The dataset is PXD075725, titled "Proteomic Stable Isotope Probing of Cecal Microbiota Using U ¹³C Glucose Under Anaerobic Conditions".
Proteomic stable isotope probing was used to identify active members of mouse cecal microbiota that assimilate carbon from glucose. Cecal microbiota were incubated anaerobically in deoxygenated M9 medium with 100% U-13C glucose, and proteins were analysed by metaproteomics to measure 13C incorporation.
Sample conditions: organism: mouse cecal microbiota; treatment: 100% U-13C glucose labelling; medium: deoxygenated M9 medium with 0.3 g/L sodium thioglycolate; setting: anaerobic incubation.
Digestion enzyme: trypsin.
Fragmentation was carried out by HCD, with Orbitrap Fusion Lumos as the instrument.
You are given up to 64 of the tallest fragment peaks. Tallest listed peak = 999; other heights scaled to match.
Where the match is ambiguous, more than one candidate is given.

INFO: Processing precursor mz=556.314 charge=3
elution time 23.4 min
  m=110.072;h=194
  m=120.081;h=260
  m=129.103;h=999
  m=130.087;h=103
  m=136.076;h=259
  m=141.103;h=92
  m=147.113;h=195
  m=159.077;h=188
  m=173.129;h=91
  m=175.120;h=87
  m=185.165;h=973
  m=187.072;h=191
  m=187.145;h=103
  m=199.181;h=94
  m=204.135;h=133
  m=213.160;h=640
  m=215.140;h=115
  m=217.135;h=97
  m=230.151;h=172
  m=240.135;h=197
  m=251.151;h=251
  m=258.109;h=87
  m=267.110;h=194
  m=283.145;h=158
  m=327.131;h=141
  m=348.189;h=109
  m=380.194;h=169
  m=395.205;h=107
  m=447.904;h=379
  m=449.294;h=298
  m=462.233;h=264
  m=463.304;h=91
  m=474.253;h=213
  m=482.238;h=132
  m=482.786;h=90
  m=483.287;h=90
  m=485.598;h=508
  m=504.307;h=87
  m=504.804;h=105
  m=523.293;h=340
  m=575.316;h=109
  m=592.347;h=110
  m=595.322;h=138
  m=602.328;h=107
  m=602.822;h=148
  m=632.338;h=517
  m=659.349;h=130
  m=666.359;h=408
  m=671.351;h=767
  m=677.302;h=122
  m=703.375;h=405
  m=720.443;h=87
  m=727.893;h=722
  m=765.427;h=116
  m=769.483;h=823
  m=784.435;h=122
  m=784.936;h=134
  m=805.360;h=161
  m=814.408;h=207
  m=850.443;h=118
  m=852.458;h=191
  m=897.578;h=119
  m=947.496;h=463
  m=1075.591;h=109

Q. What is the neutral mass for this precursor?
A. 1665.920 Da. Working: subtract the proton mass 1.00728 from the m/z, then multiply by 3.

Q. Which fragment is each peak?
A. y1+ +K 147.113, y2+ +G 204.135, y4+ +GS 348.189, y5+ +N 462.233, y6+ +I 575.316, y7+ +G 632.338, y8+ +A 703.375, y9+ +F 850.443, y10+ +P 947.496, y10++ 474.253, y11+ +K 1075.591, y12++ +E 602.822, y13++ +H 671.351, y13+++ 447.904, y14++ +L 727.893, y14+++ 485.598, y15++ +L 784.435, y15+++ 523.293, b2+ +VL 213.160, b4+ +LH 463.304, b5+ +E 592.347, b6+ +K 720.443, b8++ +PF 482.786, y1-H2O+ 129.103, y1-NH3+ 130.087, a2+ 185.165, internal LH 251.151, internal HE 267.110, internal LHE 380.194, internal HEK 395.205, imm(H) 110.072, imm(F) 120.081, b8++ M+1 483.287, y15++ M+1 784.936

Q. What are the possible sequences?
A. VLLHEKPFAGINGSGK
Posterior probability: 0.99
Another precursor seems to contribute: DAASVAIYGSR/2 at m/z 555.28, with y1+ 175.120, b2+ 187.072, b3+ 258.109, y4+ 482.238, y5+ 595.322, y6+ 666.359, y7+ 765.427, y8+ 852.458